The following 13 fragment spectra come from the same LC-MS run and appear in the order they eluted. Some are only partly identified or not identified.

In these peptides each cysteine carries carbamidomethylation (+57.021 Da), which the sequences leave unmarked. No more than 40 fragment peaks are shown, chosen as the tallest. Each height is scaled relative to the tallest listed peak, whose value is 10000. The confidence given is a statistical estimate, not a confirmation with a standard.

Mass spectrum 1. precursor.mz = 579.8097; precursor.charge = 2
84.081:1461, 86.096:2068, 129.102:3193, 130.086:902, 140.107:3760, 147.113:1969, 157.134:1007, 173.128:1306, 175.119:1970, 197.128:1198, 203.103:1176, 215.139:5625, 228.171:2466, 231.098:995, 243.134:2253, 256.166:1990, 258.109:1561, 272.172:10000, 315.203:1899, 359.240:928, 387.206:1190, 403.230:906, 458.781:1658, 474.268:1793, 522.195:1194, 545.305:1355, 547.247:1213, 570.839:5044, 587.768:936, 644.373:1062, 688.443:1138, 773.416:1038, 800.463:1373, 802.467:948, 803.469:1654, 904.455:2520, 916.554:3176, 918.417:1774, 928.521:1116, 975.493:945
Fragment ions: 86.096 -> imm L/I, 175.119 -> y1+, 474.268 -> y4+, 800.463 -> y7+, 545.305 -> y5+, 203.103 -> a2+, 928.521 -> y8+, 231.098 -> b2+, 359.240 -> y3+
ID: TEQAK(prop)ADLAR
Confidence in the match: moderate

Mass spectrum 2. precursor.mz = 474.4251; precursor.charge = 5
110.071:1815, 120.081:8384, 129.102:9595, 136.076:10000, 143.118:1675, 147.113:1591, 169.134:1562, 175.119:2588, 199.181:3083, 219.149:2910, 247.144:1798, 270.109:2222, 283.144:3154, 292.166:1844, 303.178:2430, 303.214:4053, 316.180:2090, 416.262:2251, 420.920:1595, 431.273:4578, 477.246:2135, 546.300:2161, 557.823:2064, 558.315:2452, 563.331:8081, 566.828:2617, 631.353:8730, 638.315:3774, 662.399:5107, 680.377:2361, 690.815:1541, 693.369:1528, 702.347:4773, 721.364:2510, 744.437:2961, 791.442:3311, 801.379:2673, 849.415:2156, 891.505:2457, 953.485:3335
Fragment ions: 136.076 -> imm Y, 129.102 -> y1-H2O+, 120.081 -> imm F, 431.273 -> y3+, 303.214 -> y2+, 953.485 -> y7+, 546.300 -> y4+, 477.246 -> y7++, 292.166 -> b2+, 110.071 -> imm H, 147.113 -> y1+, 693.369 -> y5+
ID: YKPVCNQVECHPYFN(deam)QRK
Confidence in the match: high
Order not fixed by the main ion series: Y1-K2, P3-H11, P12-Y13

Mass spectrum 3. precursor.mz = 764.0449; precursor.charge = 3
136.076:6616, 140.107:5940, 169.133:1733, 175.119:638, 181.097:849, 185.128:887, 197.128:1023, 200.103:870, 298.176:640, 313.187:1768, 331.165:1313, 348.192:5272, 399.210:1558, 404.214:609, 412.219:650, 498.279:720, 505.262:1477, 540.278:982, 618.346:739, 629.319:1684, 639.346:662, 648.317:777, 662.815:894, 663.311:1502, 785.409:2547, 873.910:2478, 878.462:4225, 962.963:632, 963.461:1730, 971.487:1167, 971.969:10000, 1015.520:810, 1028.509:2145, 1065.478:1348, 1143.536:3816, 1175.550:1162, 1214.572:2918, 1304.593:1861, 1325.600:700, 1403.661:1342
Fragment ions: 971.969 -> y16++, 136.076 -> imm Y, 348.192 -> b2+, 878.462 -> y7+, 873.910 -> y14++, 1304.593 -> y10+, 169.133 -> int(PV-CO), 963.461 -> y16-NH3++, 505.262 -> y4+, 1403.661 -> y11+, 331.165 -> b2-NH3+, 1175.550 -> y9+, 197.128 -> int(PV), 540.278 -> int(PVTNQ), 1015.520 -> y8+, 648.317 -> y16+++, 618.346 -> y5+, 639.346 -> int(PVTNQV), 412.219 -> int(PVTN), 298.176 -> int(PVT), 962.963 -> y16-H2O++, 404.214 -> y3+
ID: YK(prop)PVTNQVECHPYLTQEK
Confidence in the match: high
Order not fixed by the main ion series: Y1-K2, P3-V4, T5-Q7, P12-Y13, Q16-K18

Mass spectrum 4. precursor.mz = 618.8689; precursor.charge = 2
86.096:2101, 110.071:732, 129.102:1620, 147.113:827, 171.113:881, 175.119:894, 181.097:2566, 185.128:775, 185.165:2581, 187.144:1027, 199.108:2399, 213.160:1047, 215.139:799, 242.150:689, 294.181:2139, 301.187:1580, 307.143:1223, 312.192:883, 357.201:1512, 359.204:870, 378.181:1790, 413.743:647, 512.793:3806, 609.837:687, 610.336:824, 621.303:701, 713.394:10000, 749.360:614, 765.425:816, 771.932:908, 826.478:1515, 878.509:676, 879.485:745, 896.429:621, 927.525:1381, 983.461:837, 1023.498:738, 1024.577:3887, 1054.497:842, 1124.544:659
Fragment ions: 713.394 -> y5+, 1024.577 -> y8+, 512.793 -> y8++, 185.165 -> a2+, 181.097 -> int(PT-H2O), 199.108 -> int(PT), 294.181 -> int(LPT-H2O), 86.096 -> imm L/I, 826.478 -> y6+, 357.201 -> y5++, 927.525 -> y7+, 213.160 -> b2+, 187.144 -> int(TI-CO), 175.119 -> y1+, 312.192 -> int(LPT), 171.113 -> int(PT-CO), 215.139 -> int(TI), 413.743 -> y6++
ID: VLPTIPK(prop)EQR
Confidence in the match: moderate

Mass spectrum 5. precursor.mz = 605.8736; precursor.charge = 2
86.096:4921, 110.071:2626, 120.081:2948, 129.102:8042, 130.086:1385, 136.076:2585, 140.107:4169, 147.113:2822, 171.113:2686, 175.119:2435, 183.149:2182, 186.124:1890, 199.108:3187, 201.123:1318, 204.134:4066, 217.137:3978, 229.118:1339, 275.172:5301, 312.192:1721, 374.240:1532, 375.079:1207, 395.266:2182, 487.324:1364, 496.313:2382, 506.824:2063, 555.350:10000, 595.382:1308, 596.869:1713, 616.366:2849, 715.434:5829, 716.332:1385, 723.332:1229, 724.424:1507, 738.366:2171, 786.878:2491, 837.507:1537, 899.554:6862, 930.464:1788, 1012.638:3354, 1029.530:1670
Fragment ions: 555.350 -> y10++, 129.102 -> y1-H2O+, 899.554 -> y8+, 715.434 -> y7+, 275.172 -> y3+, 86.096 -> imm L/I, 204.134 -> y2+, 1012.638 -> y9+, 199.108 -> b2+, 616.366 -> y6+, 147.113 -> y1+, 171.113 -> a2+, 496.313 -> b4+, 395.266 -> int(PIK(prop)), 506.824 -> y9++, 186.124 -> y2-H2O+, 312.192 -> b3+, 596.869 -> precursor-H2O++, 837.507 -> b7+, 374.240 -> y4+, 724.424 -> b6+, 130.086 -> y1-NH3+, 487.324 -> y5+, 229.118 -> int(VE), 201.123 -> int(VE-CO), 595.382 -> b5+
ID: TPIK(prop)VELVAGK
Confidence in the match: high
Order not fixed by the main ion series: none

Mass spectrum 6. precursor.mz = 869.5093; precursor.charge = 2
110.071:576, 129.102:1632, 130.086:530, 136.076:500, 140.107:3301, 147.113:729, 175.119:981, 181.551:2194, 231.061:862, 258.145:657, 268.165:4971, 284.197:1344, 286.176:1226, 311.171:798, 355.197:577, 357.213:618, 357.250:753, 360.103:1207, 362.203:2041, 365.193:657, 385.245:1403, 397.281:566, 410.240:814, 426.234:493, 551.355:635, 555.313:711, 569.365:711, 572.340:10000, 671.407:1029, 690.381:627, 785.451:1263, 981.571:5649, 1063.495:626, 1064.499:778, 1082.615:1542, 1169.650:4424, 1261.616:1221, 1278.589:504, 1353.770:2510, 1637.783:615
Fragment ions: 572.340 -> y5+, 981.571 -> y9+, 268.165 -> b3-H2O+, 1169.650 -> y11+, 1353.770 -> y12+, 362.203 -> y3+, 129.102 -> y1-H2O+, 1082.615 -> y10+, 385.245 -> b4+, 284.197 -> int(VK(prop)), 785.451 -> y7+, 286.176 -> b3+, 671.407 -> y6+, 410.240 -> int(PVNV), 311.171 -> int(PVN), 357.250 -> a4+, 147.113 -> y1+, 555.313 -> y5-NH3+, 569.365 -> b5+, 258.145 -> y2-NH3+, 551.355 -> b5-H2O+, 397.281 -> int(LVK(prop)), 130.086 -> y1-NH3+, 426.234 -> int(PISQ)
ID: ATLVK(prop)STPVNVPISQK
Confidence in the match: high
Order not fixed by the main ion series: A1-L3, P8-V9, P12-I13, S14-Q15

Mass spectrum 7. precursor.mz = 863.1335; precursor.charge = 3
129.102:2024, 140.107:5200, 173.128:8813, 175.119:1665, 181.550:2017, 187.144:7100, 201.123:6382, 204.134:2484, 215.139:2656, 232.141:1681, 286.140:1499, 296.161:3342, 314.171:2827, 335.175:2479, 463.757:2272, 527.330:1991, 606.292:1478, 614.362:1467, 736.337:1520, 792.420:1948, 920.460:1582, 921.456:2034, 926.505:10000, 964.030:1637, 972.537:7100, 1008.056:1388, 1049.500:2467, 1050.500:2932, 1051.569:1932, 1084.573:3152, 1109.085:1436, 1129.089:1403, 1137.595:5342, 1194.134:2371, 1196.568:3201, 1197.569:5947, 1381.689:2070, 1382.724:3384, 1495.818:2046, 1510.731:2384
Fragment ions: 926.505 -> y9+, 173.128 -> a2+, 187.144 -> int(TL-CO), 972.537 -> y18++, 201.123 -> b2+, 1137.595 -> y22++, 1084.573 -> y11+, 215.139 -> int(TL), 1194.134 -> y23++, 463.757 -> y9++, 1495.818 -> y14+, 527.330 -> y5+, 1051.569 -> y20++, 232.141 -> y2+, 175.119 -> y1+, 964.030 -> y18-NH3++, 286.140 -> int(LGD), 614.362 -> y6+, 1109.085 -> y21++, 1129.089 -> b22++, 1008.056 -> y19++
ID: SLLGDSAPTLHLNK(prop)GTPSQSPVVGR
Confidence in the match: high
Order not fixed by the main ion series: S1-L2, P8-H11, L12-K14, G15-T16, P17-Q19, P21-V22

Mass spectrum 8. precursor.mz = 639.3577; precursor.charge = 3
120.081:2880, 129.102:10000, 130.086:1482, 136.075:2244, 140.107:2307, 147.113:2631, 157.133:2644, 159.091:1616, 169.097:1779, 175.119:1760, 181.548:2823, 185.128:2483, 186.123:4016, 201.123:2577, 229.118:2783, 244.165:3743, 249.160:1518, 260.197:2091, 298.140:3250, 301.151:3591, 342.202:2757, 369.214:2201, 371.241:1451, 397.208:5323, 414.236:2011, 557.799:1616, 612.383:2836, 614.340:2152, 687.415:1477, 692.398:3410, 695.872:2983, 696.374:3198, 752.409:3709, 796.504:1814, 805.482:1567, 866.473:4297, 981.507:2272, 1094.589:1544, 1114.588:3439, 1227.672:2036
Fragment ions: 129.102 -> y1-H2O+, 866.473 -> y15++, 752.409 -> y13++, 1114.588 -> y10+, 692.398 -> y6+, 696.374 -> y12++ 13C, 695.872 -> y12++, 120.081 -> imm F, 342.202 -> int(DIL), 157.133 -> a1+, 147.113 -> y1+, 136.075 -> imm Y, 614.340 -> y11++, 260.197 -> y2+, 1227.672 -> y11+, 557.799 -> y10++, 805.482 -> y7+, 130.086 -> y1-NH3+
ID: K(prop)DILYIGDHIFGDILK
Confidence in the match: moderate
Not ruled out: (prop)-KDILYIGDHIFGDILK (very low)
Localization is not certain.

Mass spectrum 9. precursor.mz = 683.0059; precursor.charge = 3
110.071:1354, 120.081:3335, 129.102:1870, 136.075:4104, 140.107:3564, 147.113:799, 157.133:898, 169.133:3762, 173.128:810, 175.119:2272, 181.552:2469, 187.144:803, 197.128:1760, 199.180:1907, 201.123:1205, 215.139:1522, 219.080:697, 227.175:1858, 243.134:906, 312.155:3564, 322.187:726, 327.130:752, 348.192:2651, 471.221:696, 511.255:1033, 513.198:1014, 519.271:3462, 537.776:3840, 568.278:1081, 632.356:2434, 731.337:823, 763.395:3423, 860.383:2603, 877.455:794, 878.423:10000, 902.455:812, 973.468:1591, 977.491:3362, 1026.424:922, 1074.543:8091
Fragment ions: 878.423 -> y6+, 1074.543 -> y8+, 136.075 -> imm Y, 537.776 -> y8++, 169.133 -> int(PV-CO), 312.155 -> int(PVD), 519.271 -> y3+, 763.395 -> y5+, 977.491 -> y7+, 348.192 -> b2+, 860.383 -> b6+, 632.356 -> y4+, 175.119 -> y1+, 197.128 -> int(PV), 973.468 -> b7+, 215.139 -> int(EI-CO), 568.278 -> b4+, 511.255 -> b3+, 513.198 -> int(YGYE), 243.134 -> int(EI), 731.337 -> b5+
ID: YK(prop)YGYEIPVDMLCK(prop)R
Confidence in the match: high
Order not fixed by the main ion series: Y1-K2, C13-K14

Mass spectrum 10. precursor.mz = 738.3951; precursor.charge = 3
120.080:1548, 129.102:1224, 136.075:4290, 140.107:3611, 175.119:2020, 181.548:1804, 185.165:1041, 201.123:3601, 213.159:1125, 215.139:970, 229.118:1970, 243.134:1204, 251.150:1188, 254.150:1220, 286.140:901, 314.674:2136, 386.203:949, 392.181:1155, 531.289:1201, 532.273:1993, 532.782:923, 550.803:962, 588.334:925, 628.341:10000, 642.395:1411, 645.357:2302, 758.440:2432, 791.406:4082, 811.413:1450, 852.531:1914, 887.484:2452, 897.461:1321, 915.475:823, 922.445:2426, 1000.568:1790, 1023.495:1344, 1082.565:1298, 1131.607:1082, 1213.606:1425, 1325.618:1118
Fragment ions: 201.123 -> int(LS), 887.484 -> y7+, 758.440 -> y6+, 645.357 -> y5+, 532.273 -> y4+, 1000.568 -> y8+, 811.413 -> b7+, 1213.606 -> b10+, 897.461 -> b15-NH3++, 1082.565 -> b9+, 129.102 -> y1-H2O+, 243.134 -> int(LE), 251.150 -> b2+, 1131.607 -> y9+, 215.139 -> int(TL), 386.203 -> y3-NH3+, 532.782 -> b9-H2O++
ID: LHSVCTLSK(prop)MLEILEQQK
Confidence in the match: low

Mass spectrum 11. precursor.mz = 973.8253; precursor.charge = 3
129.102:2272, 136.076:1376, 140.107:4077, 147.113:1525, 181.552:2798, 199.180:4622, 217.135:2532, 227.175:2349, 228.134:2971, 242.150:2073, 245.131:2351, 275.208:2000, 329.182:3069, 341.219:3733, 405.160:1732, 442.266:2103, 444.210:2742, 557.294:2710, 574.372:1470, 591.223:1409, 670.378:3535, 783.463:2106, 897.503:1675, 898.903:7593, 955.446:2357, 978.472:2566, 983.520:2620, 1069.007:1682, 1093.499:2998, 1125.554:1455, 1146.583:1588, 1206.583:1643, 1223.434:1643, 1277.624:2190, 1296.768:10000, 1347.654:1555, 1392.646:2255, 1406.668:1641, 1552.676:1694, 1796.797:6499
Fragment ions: 898.903 -> y14++, 1796.797 -> y14+, 199.180 -> a2+, 341.219 -> int(IVQ), 670.378 -> b6+, 329.182 -> int(SGK(prop)), 1093.499 -> y8+, 228.134 -> int(VQ), 444.210 -> int(DSGK(prop)), 978.472 -> y7+, 217.135 -> int(PF-CO), 955.446 -> y15++, 245.131 -> int(PF), 227.175 -> b2+, 129.102 -> y1-H2O+, 1392.646 -> y11+, 783.463 -> b7+, 442.266 -> int(SGK(prop)I), 242.150 -> int(GK(prop)), 275.208 -> y2+, 405.160 -> int(PFC), 1552.676 -> y12+, 1069.007 -> y17++, 1206.583 -> y9+, 147.113 -> y1+, 574.372 -> y4+, 1125.554 -> y18++, 591.223 -> int(PFCGE)
ID: ILDSGK(prop)IVQIPFCGEIDCEDWIKK
Confidence in the match: high
Order not fixed by the main ion series: D3-K6, V8-Q9, P11-F12, G14-E15, C18-D20, W21-I22

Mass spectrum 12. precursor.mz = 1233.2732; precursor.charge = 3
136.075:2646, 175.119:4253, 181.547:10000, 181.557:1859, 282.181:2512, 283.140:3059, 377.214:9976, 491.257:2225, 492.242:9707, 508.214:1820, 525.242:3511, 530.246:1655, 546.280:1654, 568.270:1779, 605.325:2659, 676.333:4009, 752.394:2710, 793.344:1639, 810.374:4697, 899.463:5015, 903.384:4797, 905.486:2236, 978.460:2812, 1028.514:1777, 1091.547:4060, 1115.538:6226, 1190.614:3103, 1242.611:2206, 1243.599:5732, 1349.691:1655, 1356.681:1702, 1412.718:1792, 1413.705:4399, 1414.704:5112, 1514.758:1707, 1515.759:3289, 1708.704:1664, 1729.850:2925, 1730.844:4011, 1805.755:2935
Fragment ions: 377.214 -> y3+, 492.242 -> y4+, 1115.538 -> y9+, 1243.599 -> y10+, 1414.704 -> y12+ 13C, 899.463 -> y7+, 810.374 -> b9+, 1413.705 -> y12+, 175.119 -> y1+, 1091.547 -> b12+, 1730.844 -> y16+ 13C, 525.242 -> int(PGQAGN), 1190.614 -> b13+, 283.140 -> int(PGQ), 1729.850 -> y16+, 978.460 -> b11+, 752.394 -> y6+, 605.325 -> y5+, 136.075 -> imm Y, 282.181 -> int(PAL), 568.270 -> b6+, 1028.514 -> y8+, 1514.758 -> y13+, 1356.681 -> y11+, 793.344 -> b9-NH3+
ID: VGEPGQAGNPALVSAYGTGLEGGTTGIQSEFFIN(deam)TTR
Confidence in the match: very high
Order not fixed by the main ion series: V1-Q6, A7-N9, P10-A11, S14-E21, G22-T24

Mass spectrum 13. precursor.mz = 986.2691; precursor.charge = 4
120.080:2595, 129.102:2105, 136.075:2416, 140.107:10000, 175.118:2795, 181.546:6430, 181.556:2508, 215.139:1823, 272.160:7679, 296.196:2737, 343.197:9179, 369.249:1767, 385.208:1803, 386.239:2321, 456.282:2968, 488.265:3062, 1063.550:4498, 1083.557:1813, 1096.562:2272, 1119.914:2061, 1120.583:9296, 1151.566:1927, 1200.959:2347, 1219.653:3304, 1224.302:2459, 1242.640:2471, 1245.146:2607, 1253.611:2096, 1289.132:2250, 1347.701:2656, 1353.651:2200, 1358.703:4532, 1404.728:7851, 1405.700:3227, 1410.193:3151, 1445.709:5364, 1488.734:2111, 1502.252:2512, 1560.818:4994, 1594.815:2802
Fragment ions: 343.197 -> b3+, 272.160 -> b2+, 1445.709 -> y26++, 1219.653 -> b22++, 1405.700 -> y12+, 1410.193 -> y25++, 456.282 -> b4+, 175.118 -> y1+, 120.080 -> imm F, 1502.252 -> y27++, 1242.640 -> y11+, 1224.302 -> y33+++, 136.075 -> imm Y, 1289.132 -> y23++, 1353.651 -> y24++, 1253.611 -> y22++, 1119.914 -> y30+++, 1151.566 -> y20++, 385.208 -> int(ALEA), 369.249 -> int(K(prop)AL)
ID: SK(prop)ALEAVK(prop)LAIEAGFHHIDSAHVYNNEEQVGLAIR
Confidence in the match: low

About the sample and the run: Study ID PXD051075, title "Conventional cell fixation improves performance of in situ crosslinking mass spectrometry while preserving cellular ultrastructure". Species in the dataset: Escherichia coli and Homo sapiens. The study tests whether pre-fixing cells with 4% formaldehyde, optionally followed by Triton X-100 permeabilization, preserves cell structure and improves in situ protein labeling and crosslinking for crosslinking mass spectrometry. These runs are monovalent NHS-ester labeling experiments in A549 lung carcinoma cells, comparing live cells with formaldehyde-fixed and fixed plus permeabilized cells, to measure the percent of the proteome labeled. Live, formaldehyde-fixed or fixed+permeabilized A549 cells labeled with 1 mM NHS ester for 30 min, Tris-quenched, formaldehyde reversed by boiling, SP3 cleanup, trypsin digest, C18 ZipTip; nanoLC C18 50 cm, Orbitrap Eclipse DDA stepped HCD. Sample details: strain: A549; material: cells; treatment: no fixation; dose: 1 mM labeling reagent; time: 30 min labeling; medium: Ham's F-12K with 10% FBS. Cleavage enzyme: trypsin. Precursors were fragmented using HCD; instrument: Orbitrap Eclipse.